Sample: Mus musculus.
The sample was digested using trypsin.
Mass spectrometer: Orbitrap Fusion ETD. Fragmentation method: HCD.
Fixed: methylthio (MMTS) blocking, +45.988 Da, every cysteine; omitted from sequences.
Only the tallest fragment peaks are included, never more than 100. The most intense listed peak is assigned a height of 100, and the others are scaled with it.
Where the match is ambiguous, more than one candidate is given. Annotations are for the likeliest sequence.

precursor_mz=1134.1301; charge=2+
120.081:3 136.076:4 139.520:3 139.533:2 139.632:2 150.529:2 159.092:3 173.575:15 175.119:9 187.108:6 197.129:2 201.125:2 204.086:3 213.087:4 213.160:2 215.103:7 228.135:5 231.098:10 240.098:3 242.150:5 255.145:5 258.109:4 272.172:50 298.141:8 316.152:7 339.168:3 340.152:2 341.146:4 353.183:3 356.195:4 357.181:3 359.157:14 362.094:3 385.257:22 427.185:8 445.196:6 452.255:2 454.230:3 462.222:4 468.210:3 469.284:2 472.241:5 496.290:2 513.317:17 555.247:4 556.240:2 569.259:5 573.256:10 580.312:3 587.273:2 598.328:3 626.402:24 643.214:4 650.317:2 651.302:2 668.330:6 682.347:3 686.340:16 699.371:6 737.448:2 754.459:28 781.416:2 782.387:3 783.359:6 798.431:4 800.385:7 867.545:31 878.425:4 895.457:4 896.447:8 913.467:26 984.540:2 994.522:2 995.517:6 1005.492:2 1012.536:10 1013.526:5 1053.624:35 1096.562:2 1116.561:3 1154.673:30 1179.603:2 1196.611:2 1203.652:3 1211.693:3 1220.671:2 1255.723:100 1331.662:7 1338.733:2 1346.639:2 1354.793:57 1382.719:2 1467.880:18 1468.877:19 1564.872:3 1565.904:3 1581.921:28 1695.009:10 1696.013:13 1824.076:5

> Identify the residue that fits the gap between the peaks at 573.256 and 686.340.
The difference is 113.084, which corresponds to leucine or isoleucine (L/I), residue mass 113.084.

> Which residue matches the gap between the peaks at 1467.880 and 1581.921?
The residue mass of asparagine (N) is 114.043, which matches the gap of 114.041.

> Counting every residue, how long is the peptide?
It contains 19 residues.

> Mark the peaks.
175.119 → y1
272.172 → y2
385.257 → y3
513.317 → y4
626.402 → y5
754.459 → y6
867.545 → y7
1053.624 → y8
1154.673 → y9
1255.723 → y10
1354.793 → y11
1467.880 → y12
1581.921 → y13
1695.009 → y14
215.103 → b2
316.152 → b3
445.196 → b4
573.256 → b5
686.340 → b6
800.385 → b7
913.467 → b8
1012.536 → b9
255.145 → y2-NH3
496.290 → y4-NH3
298.141 → b3-H2O
427.185 → b4-H2O
555.247 → b5-H2O
668.330 → b6-H2O
783.359 → b7-NH3
895.457 → b8-H2O
896.447 → b8-NH3
994.522 → b9-H2O
995.517 → b9-NH3
1096.562 → b10-NH3
1196.611 → b11-H2O
187.108 → a2
984.540 → a9
201.125 → VT internal
213.087 → TE-H2O internal
213.160 → LV internal
228.135 → LN internal
231.098 → TE internal
240.098 → EQ-H2O internal
242.150 → QL internal
258.109 → EQ internal
341.146 → TEQ-H2O internal
356.195 → QLN internal
359.157 → TEQ internal
472.241 → TEQL internal
159.092 → Imm-W
1468.877 → y12+i
1696.013 → y14+i

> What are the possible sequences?
#1 DVTEQLNLVTTWLQLQIPR (good)

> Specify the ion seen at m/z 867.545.
Ion y7 is the peak at m/z 867.545: the last 7 residues (LQLQIPR), charge 1+.

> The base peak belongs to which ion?
The annotation at m/z 1255.723 is y10, which stands for the last 10 residues (TTWLQLQIPR), charge 1+.

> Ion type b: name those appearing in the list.
b2, b3, b4, b5, b6, b7, b8 and b9.